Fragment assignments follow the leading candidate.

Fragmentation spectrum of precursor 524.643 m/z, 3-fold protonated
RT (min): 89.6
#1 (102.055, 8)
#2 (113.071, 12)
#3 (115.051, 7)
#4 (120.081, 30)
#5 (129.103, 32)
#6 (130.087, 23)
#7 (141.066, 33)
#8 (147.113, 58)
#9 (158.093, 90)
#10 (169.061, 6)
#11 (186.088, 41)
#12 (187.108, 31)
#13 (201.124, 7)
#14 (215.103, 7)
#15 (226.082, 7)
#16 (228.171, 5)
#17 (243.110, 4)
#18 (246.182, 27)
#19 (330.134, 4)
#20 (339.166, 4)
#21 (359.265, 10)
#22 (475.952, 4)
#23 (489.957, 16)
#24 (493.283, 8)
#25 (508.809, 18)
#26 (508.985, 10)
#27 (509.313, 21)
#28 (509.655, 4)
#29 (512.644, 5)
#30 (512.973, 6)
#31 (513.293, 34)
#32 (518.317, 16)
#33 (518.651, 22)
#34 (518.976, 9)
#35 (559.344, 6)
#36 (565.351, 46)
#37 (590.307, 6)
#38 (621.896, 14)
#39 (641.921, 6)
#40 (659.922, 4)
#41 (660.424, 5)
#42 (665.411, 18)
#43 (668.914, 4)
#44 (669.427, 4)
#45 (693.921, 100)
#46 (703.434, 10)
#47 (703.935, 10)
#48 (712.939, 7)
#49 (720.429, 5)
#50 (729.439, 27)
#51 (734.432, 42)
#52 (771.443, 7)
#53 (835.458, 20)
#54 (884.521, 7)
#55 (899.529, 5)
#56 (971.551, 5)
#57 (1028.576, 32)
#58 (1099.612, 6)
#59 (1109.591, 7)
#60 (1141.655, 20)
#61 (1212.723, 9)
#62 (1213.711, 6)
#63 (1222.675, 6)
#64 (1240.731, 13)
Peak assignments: 147.113 -> y1; 246.182 -> y2; 359.265 -> y3; 559.344 -> y5; 508.809 -> y9²⁺; 565.351 -> y10²⁺; 621.896 -> y11²⁺; 665.411 -> y12²⁺; 693.921 -> y13²⁺; 729.439 -> y14²⁺; 186.088 -> b2; 243.110 -> b3; 129.103 -> y1-H2O; 130.087 -> y1-NH3; 228.171 -> y2-H2O; 720.429 -> y14-H2O²⁺; 169.061 -> b2-NH3; 226.082 -> b3-NH3; 158.093 -> a2; 201.124 -> internal-SL; 102.055 -> imm. E; 509.313 -> y9²⁺+i
Sequences that fit: {"NAGSLLTRSLAEIVK": "99%"}
Modified residues: none
Formula: C68H122N20O22
Calculated monoisotopic mass: 1570.9043 Da
Explained intensity: 53%
Source protein: V-type proton ATPase subunit C 1 (Atp6v1c1, Q9Z1G3)
Location: 157-171
Protein's organism: Mus musculus
Observed mass: 1570.907 Da

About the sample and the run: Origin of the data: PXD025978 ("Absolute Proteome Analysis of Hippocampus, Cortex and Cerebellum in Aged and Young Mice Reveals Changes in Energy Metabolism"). Sample organism: Mus musculus. Recorded for this sample: strain: C57BL/10J; extract: SDS lysate, MED FASP LysC and trypsin digest. Proteins were subjected to digestion with trypsin. Run on Q Exactive HF, fragmented with HCD.